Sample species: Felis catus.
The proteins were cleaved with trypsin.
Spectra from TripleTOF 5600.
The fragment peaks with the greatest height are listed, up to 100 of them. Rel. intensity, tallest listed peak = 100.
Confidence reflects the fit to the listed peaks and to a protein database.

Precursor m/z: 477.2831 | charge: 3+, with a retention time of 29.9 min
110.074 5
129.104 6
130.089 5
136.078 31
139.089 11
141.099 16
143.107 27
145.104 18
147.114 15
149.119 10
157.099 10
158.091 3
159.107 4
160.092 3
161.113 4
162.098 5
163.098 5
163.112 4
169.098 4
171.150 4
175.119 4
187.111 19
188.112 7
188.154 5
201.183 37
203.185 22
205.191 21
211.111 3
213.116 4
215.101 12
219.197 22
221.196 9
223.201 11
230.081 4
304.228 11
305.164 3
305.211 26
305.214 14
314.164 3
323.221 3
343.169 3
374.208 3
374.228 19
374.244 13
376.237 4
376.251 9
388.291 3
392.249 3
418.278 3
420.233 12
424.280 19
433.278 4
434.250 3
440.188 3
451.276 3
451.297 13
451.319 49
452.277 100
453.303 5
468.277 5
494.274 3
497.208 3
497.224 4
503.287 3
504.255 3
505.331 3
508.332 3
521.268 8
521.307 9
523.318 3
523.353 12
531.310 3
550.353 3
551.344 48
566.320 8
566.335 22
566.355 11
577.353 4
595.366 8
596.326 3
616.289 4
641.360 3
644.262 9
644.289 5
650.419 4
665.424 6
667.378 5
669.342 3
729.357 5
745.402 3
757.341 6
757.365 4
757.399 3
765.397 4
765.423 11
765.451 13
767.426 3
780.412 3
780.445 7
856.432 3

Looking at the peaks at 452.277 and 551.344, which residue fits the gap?
The two peaks differ by 99.067; this matches valine (V), residue mass 99.068.

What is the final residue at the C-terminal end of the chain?
Lysine, i.e. K.

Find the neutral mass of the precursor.
Evaluating 3 × (m/z − 1.00728) gives 1428.827 Da.

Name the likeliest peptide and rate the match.
(itraq8)-FVVDVDK(itraq8) - high

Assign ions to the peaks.
452.277 is b1; 451.319 is y1; 551.344 is b2; 566.335 is y2; 424.280 is a1; 305.214 is tag ion; 765.451 is b4; 523.353 is a2; 780.445 is y4; 665.424 is y3; 650.419 is b3